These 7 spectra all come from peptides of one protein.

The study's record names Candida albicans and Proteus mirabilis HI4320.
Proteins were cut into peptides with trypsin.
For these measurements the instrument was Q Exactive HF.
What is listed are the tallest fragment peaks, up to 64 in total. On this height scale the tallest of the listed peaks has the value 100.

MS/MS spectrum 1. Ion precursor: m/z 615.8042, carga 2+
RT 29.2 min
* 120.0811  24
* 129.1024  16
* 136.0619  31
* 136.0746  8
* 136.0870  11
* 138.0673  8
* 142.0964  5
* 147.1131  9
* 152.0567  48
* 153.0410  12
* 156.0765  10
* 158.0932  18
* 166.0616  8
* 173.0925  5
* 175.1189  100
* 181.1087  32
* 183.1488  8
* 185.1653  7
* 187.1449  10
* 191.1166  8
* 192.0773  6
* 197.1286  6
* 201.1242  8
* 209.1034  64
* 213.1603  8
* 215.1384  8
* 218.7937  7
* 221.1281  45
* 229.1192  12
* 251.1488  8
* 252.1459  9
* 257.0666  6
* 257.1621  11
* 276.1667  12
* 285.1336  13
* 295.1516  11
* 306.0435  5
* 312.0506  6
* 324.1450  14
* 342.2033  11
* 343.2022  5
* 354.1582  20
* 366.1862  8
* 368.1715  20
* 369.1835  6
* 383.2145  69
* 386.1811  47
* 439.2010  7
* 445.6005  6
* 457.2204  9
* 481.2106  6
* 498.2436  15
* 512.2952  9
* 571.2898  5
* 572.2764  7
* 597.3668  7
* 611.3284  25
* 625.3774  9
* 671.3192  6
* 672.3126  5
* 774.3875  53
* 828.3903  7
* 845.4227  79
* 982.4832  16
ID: TFHAYLDAHR (99%)
Peak annotations: 120.0811 -> imm. F | 136.0746 -> imm. Y | 158.0932 -> y1-NH3 | 175.1189 -> y1 | 181.1087 -> int HA-CO | 201.1242 -> int LD-CO | 209.1034 -> int HA | 221.1281 -> a2 | 229.1192 -> int LD | 285.1336 -> int FH | 295.1516 -> y2-NH3 | 366.1862 -> y3-NH3 | 368.1715 -> b3-H2O | 383.2145 -> y3 | 386.1811 -> b3 | 457.2204 -> b4 | 481.2106 -> y4-NH3 | 498.2436 -> y4 | 611.3284 -> y5 | 774.3875 -> y6 | 828.3903 -> y7-NH3 | 845.4227 -> y7 | 982.4832 -> y8

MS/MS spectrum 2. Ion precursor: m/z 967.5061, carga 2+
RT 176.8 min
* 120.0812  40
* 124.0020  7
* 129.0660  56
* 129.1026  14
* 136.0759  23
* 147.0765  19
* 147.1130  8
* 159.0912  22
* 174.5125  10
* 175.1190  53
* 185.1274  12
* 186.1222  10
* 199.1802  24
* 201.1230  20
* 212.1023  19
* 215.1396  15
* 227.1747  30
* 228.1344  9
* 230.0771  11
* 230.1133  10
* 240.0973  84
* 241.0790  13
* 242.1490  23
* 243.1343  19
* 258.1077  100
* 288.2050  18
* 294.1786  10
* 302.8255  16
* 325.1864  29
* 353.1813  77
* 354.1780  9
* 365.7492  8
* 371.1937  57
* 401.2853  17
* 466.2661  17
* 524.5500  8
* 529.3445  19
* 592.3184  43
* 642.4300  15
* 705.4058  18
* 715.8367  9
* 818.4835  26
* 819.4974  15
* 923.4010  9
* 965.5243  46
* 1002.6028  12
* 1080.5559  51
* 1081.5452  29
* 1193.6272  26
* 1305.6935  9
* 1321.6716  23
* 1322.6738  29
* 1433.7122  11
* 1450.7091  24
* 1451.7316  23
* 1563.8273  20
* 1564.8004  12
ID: EQLLEQIDC[+57.0215]YLQLLR (99%)
Peak annotations: 136.0759 -> imm. Y | 175.1190 -> y1 | 215.1396 -> int LE-CO | 230.1133 -> a2 | 240.0973 -> b2-H2O | 241.0790 -> b2-NH3 | 242.1490 -> int QL | 243.1343 -> int LE | 258.1077 -> b2 | 288.2050 -> y2 | 353.1813 -> b3-H2O | 371.1937 -> b3 | 401.2853 -> y3 | 466.2661 -> b4-H2O | 529.3445 -> y4 | 642.4300 -> y5 | 965.5243 -> y7 | 1080.5559 -> y8 | 1193.6272 -> y9 | 1321.6716 -> y10 | 1322.6738 -> y10 13C | 1433.7122 -> y11-NH3 | 1450.7091 -> y11 | 1563.8273 -> y12
Likely co-fragmented peptide: IIGSGVGGITETDATLAAASDAIILGFNVR (3+), giving 227.1747 -> b2 | 592.3184 -> y5 | 705.4058 -> y6 | 818.4835 -> y7 | 1002.6028 -> y9

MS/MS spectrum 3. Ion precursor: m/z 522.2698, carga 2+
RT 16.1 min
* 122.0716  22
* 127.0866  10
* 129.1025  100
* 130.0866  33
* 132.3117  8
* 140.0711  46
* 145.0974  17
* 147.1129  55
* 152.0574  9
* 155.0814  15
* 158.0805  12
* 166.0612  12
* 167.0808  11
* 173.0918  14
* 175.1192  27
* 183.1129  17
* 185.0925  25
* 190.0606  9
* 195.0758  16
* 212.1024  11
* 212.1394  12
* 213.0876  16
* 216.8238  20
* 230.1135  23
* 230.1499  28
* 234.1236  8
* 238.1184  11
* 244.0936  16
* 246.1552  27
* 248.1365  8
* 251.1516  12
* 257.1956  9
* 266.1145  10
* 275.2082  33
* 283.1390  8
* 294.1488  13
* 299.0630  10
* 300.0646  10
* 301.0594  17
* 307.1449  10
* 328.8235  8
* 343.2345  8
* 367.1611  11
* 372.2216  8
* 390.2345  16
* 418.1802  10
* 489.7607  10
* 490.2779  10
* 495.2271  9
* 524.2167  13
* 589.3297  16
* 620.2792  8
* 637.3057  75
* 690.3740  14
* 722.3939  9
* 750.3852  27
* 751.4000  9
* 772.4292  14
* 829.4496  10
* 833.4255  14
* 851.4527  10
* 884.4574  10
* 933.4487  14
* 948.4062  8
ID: IHRDDLM[+15.9949]K (95%)
Peak annotations: 129.1025 -> y1-H2O | 130.0866 -> y1-NH3 | 147.1129 -> y1 | 230.1499 -> y2-CH4SO | 251.1516 -> b2 | 294.1488 -> y2 | 343.2345 -> y3-CH4SO | 620.2792 -> b5-NH3 | 637.3057 -> b5 | 722.3939 -> a6 | 750.3852 -> b6 | 833.4255 -> b7-CH4SO

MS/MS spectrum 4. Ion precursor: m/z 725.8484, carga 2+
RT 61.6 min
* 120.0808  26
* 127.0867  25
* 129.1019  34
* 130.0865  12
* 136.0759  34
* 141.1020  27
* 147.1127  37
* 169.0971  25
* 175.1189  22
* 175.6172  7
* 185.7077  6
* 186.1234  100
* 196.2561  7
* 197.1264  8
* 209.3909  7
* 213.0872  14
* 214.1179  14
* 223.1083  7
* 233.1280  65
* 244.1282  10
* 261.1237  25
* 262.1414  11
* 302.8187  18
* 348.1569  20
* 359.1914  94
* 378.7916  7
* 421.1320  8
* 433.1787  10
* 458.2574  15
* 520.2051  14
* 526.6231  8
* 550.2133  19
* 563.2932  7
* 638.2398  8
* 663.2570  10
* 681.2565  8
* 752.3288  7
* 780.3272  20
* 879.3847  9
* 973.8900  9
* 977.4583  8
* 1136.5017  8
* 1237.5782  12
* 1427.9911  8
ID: NVPYSSDMVVPDK (99%)
Peak annotations: 129.1019 -> y1-H2O | 130.0865 -> y1-NH3 | 136.0759 -> imm. Y | 147.1127 -> y1 | 186.1234 -> a2 | 197.1264 -> int VP | 213.0872 -> int PD | 214.1179 -> b2 | 233.1280 -> int PY-CO | 244.1282 -> y2-H2O | 261.1237 -> int PY | 262.1414 -> y2 | 348.1569 -> int PYS | 359.1914 -> y3 | 458.2574 -> y4 | 550.2133 -> int PYSSD | 681.2565 -> int PYSSDM | 977.4583 -> y9 | 1237.5782 -> y11

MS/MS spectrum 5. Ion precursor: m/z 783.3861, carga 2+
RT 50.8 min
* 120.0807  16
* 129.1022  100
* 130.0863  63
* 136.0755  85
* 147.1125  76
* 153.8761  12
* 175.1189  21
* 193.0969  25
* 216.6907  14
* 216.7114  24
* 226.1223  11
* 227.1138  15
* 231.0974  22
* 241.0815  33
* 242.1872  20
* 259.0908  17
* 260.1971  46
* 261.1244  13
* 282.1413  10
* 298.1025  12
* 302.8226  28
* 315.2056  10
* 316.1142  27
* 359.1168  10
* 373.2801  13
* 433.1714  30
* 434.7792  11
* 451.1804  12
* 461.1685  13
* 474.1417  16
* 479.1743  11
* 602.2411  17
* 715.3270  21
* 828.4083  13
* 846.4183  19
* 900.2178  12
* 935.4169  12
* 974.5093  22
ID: EEGYLKDNEDILK (99%)
Peak annotations: 129.1022 -> y1-H2O | 130.0863 -> y1-NH3 | 136.0755 -> imm. Y | 147.1125 -> y1 | 231.0974 -> a2 | 241.0815 -> b2-H2O | 242.1872 -> y2-H2O | 259.0908 -> b2 | 260.1971 -> y2 | 298.1025 -> b3-H2O | 316.1142 -> b3 | 359.1168 -> int DNE | 373.2801 -> y3 | 451.1804 -> a4 | 461.1685 -> b4-H2O | 479.1743 -> b4 | 828.4083 -> y7-H2O | 846.4183 -> y7 | 974.5093 -> y8

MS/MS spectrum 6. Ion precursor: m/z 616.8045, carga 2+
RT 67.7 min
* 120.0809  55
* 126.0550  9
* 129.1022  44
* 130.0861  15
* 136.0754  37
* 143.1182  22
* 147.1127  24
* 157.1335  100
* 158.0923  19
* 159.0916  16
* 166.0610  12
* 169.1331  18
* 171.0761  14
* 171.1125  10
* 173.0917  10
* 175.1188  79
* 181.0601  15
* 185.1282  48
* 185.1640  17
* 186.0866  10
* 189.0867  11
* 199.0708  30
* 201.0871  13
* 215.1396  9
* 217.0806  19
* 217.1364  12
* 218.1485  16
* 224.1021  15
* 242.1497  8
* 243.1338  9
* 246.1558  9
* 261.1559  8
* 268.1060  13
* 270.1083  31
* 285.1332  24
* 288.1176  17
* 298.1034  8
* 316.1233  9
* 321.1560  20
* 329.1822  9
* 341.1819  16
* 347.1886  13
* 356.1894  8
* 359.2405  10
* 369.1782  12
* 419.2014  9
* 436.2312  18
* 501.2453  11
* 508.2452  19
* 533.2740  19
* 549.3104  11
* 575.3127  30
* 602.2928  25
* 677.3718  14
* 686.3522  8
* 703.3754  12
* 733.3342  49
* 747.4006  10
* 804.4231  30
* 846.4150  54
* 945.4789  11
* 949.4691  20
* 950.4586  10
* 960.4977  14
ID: ESAVLMTYYR (99%)
Peak annotations: 136.0754 -> imm. Y | 158.0923 -> y1-NH3 | 175.1188 -> y1 | 189.0867 -> a2 | 199.0708 -> b2-H2O | 217.0806 -> b2 | 270.1083 -> b3-H2O | 288.1176 -> b3 | 321.1560 -> y2-NH3 | 369.1782 -> b4-H2O | 501.2453 -> y3 | 602.2928 -> y4 | 733.3342 -> y5 | 846.4150 -> y6 | 945.4789 -> y7

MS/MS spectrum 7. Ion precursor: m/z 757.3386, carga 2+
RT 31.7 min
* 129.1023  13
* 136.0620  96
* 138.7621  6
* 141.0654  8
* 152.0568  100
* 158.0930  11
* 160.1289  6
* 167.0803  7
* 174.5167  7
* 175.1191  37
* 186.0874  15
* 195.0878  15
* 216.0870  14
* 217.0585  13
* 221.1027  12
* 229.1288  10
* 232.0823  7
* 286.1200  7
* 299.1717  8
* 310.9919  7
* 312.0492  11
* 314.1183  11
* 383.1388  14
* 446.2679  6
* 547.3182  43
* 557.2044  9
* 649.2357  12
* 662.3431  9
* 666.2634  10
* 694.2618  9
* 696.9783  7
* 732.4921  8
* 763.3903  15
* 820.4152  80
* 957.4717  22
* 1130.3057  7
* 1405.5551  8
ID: [-17.0265]-QMANEHGTDTSIAR (99%)
Peak annotations: 158.0930 -> y1-NH3 | 175.1191 -> y1 | 229.1288 -> y2-NH3 | 286.1200 -> a3 | 314.1183 -> b3 | 446.2679 -> y4 | 547.3182 -> y5 | 557.2044 -> b5 | 662.3431 -> y6 | 666.2634 -> a6 | 694.2618 -> b6 | 763.3903 -> y7 | 820.4152 -> y8 | 957.4717 -> y9

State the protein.
Glycerol-3-phosphate acyltransferase (plsB, B4EYR5, Proteus mirabilis).

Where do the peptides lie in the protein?
TFHAYLDAHR (106-115), QMANEHGTDTSIAR (177-190), EQLLEQIDCYLQLLR (545-559), NVPYSSDMVVPDK (560-572), ESAVLMTYYR (603-612), IHRDDLMK (635-642), EEGYLKDNEDILK (768-780).

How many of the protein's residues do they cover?
10% (83 of 827 residues).